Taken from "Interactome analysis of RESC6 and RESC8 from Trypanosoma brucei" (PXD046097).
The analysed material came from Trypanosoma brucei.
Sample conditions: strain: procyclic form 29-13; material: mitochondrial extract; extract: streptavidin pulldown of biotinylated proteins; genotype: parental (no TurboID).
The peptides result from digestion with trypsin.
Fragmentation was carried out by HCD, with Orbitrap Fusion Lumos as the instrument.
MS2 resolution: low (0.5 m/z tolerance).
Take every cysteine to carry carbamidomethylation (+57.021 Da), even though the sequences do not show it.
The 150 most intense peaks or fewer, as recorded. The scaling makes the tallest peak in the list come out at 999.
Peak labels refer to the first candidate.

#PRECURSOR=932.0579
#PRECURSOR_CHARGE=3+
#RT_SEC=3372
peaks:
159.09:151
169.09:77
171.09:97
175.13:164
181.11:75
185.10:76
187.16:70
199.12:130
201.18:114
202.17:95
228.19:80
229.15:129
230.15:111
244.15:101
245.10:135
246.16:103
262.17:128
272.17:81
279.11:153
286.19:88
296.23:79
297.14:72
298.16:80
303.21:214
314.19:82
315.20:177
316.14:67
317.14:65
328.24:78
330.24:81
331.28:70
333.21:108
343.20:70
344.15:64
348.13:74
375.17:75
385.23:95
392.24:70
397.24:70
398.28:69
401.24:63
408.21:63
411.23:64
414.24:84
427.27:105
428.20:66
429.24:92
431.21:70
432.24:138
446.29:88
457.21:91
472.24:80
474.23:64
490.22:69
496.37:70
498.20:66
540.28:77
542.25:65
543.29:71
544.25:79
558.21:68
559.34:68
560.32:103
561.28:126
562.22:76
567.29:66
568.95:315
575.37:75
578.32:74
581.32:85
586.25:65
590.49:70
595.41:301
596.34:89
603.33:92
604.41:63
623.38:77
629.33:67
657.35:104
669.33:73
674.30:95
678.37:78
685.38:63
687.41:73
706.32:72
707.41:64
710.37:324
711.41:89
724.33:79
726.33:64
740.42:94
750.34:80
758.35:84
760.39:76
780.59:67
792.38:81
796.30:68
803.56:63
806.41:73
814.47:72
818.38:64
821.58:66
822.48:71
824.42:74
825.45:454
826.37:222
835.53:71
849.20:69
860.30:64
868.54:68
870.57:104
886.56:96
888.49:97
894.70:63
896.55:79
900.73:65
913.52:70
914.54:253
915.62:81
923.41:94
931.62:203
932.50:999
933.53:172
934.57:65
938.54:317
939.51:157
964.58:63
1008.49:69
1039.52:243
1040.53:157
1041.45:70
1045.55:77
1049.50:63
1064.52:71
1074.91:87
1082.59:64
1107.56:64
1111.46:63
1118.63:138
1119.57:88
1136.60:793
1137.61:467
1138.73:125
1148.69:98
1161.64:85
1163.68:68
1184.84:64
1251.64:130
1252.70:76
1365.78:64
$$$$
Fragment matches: 175.13 -> y1 +R | 303.21 -> y2 +Q | 432.24 -> y3 +E | 595.41 -> y4 +Y | 710.37 -> y5 +D | 825.45 -> y6 +D | 938.54 -> y7 +L | 1039.52 -> y8 +T | 1136.60 -> y9 +P | 568.95 -> y9^2 | 1251.64 -> y10 +D | 229.15 -> b2 +LD | 474.23 -> b4 +MN | 603.33 -> b5 +E | 674.30 -> b6 +A | 286.19 -> y2-NH3 | 414.24 -> y3-H2O | 578.32 -> y4-NH3 | 457.21 -> b4-NH3 | 586.25 -> b5-NH3 | 657.35 -> b6-NH3 | 201.18 -> a2 | 596.34 -> y4+i | 711.41 -> y5+i | 826.37 -> y6+i | 939.51 -> y7+i | 1040.53 -> y8+i | 1137.61 -> y9+i | 1252.70 -> y10+i
Proposed peptide: LDMNEAYDEFNSNDPTLDDYEQR - 99%
Formula: C117H168N30O48S; Error: +6.1 ppm; Backbone bonds with an ion: 14 of 22; Protein: Dynein heavy chain, putative (Tb03.27F10.490, Q57WX6); Residues: 1036-1058; Order taken from the database: L1-D2, M3-N4, Y7-N13